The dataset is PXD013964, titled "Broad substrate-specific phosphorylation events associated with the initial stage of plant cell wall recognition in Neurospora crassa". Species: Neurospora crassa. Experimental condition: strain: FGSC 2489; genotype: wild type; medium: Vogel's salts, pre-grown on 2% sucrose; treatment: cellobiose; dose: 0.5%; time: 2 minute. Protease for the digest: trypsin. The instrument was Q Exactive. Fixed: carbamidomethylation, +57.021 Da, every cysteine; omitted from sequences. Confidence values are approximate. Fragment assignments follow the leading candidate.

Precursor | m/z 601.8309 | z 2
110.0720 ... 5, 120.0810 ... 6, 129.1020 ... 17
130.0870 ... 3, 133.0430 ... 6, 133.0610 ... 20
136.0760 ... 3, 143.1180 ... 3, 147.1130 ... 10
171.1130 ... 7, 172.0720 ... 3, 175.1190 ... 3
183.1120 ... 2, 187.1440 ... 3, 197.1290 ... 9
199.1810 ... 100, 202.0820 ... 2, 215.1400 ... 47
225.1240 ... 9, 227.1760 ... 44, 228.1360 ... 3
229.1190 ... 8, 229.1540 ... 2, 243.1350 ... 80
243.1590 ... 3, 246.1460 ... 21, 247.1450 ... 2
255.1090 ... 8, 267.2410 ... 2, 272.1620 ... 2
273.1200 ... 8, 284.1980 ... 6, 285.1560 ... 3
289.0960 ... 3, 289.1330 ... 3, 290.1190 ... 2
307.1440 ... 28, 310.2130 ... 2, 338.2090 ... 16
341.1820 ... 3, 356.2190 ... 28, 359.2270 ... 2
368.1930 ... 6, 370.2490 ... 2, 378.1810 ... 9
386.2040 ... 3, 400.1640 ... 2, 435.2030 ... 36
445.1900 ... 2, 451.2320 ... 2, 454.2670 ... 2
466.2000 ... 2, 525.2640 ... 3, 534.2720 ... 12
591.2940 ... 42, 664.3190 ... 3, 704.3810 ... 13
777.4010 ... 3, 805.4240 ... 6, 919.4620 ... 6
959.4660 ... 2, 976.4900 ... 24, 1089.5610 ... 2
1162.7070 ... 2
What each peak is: 147.11 is y1, 307.14 is y2, 378.18 is y3, 435.20 is y4, 534.27 is y5, 591.29 is y6, 704.38 is y7, 805.42 is y8, 919.46 is y9, 976.49 is y10, 227.18 is b2, 284.20 is b3, 129.10 is y1-H2O, 130.09 is y1-NH3, 289.13 is y2-H2O, 290.12 is y2-NH3, 451.23 is y9-H2O^2+, 959.47 is y10-NH3, 199.18 is a2, 143.12 is internal-LG-CO, 171.11 is internal-LG, 172.07 is internal-GN, 187.14 is internal-TL-CO, 197.13 is internal-TL-H2O, 215.14 is internal-TL, 228.14 is internal-VGA, 255.11 is internal-GNT-H2O, 272.16 is internal-TLG, 273.12 is internal-GNT, 285.16 is internal-LGN, 289.10 is internal-GAC, 386.20 is internal-LGNT, 133.04 is imm. C(cam)
Top candidate: LLGNTLGVGACK
Estimated probability: 0.99
Theoretical neutral mass: 1201.6489 Da
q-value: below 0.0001
Protein: Ran GTPase activating protein 1 (NCU03207, Q7SGW2)
Position in protein: 41-52